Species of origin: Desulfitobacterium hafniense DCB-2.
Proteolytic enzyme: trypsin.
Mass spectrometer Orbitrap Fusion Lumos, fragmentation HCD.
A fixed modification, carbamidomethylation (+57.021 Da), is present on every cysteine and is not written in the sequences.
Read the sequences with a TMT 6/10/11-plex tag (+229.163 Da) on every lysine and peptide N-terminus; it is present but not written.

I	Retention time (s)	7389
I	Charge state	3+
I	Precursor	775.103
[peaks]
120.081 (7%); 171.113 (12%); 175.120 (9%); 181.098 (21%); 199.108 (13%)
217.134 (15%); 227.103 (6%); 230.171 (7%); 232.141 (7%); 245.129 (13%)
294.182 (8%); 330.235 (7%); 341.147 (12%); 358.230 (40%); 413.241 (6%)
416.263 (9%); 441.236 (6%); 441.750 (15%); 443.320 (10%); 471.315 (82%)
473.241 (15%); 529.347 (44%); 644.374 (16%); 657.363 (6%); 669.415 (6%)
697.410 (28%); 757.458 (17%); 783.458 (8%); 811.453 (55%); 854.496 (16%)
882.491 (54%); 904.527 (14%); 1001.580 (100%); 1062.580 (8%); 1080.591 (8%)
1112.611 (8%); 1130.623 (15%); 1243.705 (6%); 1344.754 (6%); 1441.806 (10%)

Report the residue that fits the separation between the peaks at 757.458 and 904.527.
A difference of 147.069 is observed; it matches phenylalanine (F), residue mass 147.068.

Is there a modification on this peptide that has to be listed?
No, none.

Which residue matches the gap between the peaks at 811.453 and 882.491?
The two peaks differ by 71.038; this matches alanine (A), residue mass 71.037.

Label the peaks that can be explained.
y(1) +R at 175.120 | y(2) +G at 232.141 | y(4) +AI at 416.263 | y(5) +L at 529.347 | y(6) +D at 644.374 | y(7) +L at 757.458 | y(8) +F at 904.527 | y(9) +P at 1001.580 | y(10) +E at 1130.623 | y(11) +L at 1243.705 | y(12) +T at 1344.754 | y(13) +P at 1441.806 | b(1) +Q at 358.230 | b(2) +L at 471.315 | b(4) +PE at 697.410 | b(5) +N at 811.453 | b(6) +A at 882.491 | b(8) +PT at 1080.591 | y(10)-H2O at 1112.611 | b(8)-H2O at 1062.580 | a(1) at 330.235 | a(2) at 443.320 | a(4) at 669.415 | a(5) at 783.458 | a(6) at 854.496 | IG internal at 171.113 | PT-H2O internal at 181.098 | PT internal at 199.108 | PF-CO internal at 217.134 | PE internal at 227.103 | PF internal at 245.129 | PEN internal at 341.147 | LDLA internal at 413.241 | PTLE internal at 441.236 | PFLD internal at 473.241 | PFLDLA internal at 657.363 | F immonium at 120.081 | whole tag at 230.171

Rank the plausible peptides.
QLPENAPTLEPFLDLAIGR (very strong)

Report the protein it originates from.
Adenylate cyclase (Dhaf_2542, B8FUF5), residues 208 to 226.

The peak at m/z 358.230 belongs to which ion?
The peak at m/z 358.230 is b(1): the first residue (Q), charge 1+.